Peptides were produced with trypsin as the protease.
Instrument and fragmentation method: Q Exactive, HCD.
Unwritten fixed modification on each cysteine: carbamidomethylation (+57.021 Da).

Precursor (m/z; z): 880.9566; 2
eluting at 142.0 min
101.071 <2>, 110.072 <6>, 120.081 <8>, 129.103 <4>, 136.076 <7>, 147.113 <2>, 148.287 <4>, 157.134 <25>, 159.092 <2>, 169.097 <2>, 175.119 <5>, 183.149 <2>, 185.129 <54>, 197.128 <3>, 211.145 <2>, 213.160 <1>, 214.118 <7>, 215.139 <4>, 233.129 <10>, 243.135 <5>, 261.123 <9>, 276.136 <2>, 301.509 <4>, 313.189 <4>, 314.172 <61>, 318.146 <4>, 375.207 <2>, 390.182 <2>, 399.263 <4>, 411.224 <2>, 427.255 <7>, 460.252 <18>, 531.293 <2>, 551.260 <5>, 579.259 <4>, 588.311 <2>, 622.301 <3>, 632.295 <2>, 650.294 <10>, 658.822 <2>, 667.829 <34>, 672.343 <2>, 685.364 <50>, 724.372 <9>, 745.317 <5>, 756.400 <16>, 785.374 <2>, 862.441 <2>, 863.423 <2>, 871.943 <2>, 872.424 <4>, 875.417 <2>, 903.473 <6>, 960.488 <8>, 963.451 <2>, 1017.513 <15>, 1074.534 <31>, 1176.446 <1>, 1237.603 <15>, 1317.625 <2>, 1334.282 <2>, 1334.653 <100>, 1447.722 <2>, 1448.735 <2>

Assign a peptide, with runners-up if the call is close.
ALELPYGGGFAPGAPTSR
Probability: 90%
Competing matches: none close

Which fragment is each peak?
175.119 -> y1, 460.252 -> y4, 531.293 -> y5, 588.311 -> y6, 685.364 -> y7, 756.400 -> y8, 903.473 -> y9, 960.488 -> y10, 1017.513 -> y11, 1074.534 -> y12, 1237.603 -> y13, 1334.653 -> y14, 667.829 -> y14^2, 724.372 -> y15^2, 185.129 -> b2, 314.172 -> b3, 427.255 -> b4, 1317.625 -> y14-NH3, 658.822 -> y14-H2O^2, 157.134 -> a2, 399.263 -> a4, 871.943 -> precursor-H2O^2, 169.097 -> int. AP, 183.149 -> int. LP-CO, 211.145 -> int. LP, 215.139 -> int. LE-CO, 233.129 -> int. PY-CO, 243.135 -> int. LE, 261.123 -> int. PY, 276.136 -> int. GFA, 318.146 -> int. PYG, 579.259 -> int. PYGGGF, 120.081 -> imm(F), 136.076 -> imm(Y)

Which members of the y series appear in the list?
y1, y4, y5, y6, y7, y8, y9, y10, y11, y12, y13, y14 and y15.

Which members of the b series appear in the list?
b2, b3 and b4.